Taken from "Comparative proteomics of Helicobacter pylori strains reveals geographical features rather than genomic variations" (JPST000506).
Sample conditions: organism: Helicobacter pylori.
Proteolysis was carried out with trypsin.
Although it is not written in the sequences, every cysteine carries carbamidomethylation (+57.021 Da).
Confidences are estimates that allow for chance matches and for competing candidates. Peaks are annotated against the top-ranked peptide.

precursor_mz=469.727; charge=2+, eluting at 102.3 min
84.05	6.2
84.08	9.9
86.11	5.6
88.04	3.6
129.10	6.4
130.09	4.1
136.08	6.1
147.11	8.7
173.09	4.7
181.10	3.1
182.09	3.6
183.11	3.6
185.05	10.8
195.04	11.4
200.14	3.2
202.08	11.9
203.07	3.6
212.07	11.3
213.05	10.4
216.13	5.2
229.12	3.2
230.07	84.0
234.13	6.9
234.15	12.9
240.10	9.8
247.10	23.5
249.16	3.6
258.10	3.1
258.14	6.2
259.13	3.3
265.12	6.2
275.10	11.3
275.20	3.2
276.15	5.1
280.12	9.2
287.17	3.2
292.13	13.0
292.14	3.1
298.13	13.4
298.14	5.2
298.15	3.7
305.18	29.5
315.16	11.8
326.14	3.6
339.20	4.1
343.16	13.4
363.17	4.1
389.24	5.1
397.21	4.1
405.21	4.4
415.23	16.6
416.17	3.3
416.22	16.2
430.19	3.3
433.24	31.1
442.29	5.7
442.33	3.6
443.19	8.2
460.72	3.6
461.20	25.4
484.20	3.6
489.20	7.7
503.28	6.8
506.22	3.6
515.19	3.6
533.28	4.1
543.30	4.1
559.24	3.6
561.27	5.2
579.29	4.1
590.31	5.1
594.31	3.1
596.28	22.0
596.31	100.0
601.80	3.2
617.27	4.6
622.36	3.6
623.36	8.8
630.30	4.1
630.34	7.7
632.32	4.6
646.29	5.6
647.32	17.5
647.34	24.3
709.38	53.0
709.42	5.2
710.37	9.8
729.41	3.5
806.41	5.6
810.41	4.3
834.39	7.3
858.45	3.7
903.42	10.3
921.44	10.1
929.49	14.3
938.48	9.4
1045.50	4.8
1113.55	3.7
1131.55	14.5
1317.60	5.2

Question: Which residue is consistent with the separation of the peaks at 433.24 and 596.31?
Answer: Gap: 163.07 | Match: tyrosine (Y) | Residue mass: 163.06

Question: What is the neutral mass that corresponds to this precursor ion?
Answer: (m/z − 1.00728) × 2 = 937.439 Da.

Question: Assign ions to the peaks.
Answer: 147.11 y1+ +K, 305.18 y3+ +AS, 433.24 y4+ +Q, 596.31 y5+ +Y, 709.38 y6+ +I, 230.07 b2+ +DN, 343.16 b3+ +I, 506.22 b4+ +Y, 129.10 y1-H2O+, 130.09 y1-NH3+, 216.13 y2-H2O+, 287.17 y3-H2O+, 415.23 y4-H2O+, 416.22 y4-NH3+, 579.29 y5-NH3+, 806.41 y7-NH3+, 212.07 b2-H2O+, 326.14 b3-NH3+, 489.20 b4-NH3+, 617.27 b5-NH3+, 202.08 a2+, 315.16 a3+, 460.72 precursor-H2O++, 292.13 YQ internal, 363.17 YQA internal, 405.21 IYQ internal, 136.08 immonium Y

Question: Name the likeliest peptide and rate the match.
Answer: DNIYQASK 0.90